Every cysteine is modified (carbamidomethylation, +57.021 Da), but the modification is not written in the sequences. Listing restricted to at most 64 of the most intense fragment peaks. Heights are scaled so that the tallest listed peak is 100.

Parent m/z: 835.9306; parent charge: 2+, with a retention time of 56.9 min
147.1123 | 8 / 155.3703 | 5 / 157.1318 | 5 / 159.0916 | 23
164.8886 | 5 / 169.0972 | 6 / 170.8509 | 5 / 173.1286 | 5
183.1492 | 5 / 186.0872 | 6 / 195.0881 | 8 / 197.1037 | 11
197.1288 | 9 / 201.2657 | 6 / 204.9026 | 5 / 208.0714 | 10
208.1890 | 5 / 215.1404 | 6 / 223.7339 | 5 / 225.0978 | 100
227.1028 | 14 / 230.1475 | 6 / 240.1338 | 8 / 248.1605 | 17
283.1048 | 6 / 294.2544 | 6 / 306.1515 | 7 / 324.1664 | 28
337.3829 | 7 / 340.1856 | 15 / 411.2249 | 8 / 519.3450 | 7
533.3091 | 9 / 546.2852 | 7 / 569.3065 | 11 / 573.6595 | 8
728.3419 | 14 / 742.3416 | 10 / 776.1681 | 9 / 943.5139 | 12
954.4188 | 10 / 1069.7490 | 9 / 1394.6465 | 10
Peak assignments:
| m/z | ion |
|---|---|
| 147.11 | y1 |
| 159.09 | immonium W |
| 169.10 | int. AP |
| 197.10 | a2 |
| 225.10 | b2 |
| 227.10 | int. PE |
| 230.15 | y2-H2O |
| 248.16 | y2 |
| 306.15 | b3-H2O |
| 324.17 | b3 |
| 340.19 | int. PEL |
| 411.22 | int. APEL |
| 533.31 | y4 |
| 728.34 | b7 |
| 943.51 | y8 |
| 954.42 | b9 |
Suggested sequence: SHVEGFAPELAWVTK - 99%
Molecular formula: C78H115N19O22
Theoretical neutral mass: 1669.8464 Da
Precursor error: +0.1 ppm
Explained intensity: 61%
Cleavages seen: 7 of 14
Source protein: proline--tRNA ligase (MMYC01_207173, A0A175VYC2)
Position in protein: 126-140
Measured neutral mass: 1669.847 Da
Residues the ladder does not order: S1-H2, E4-A7, P8-E9, L10-A11, W12-V13

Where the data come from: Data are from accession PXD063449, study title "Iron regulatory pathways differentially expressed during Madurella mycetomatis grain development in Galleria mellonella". The analysed material came from Madurella mycetomatis. Proteins were proteolysed with trypsin. Fragment spectra were generated by HCD and measured on Q Exactive.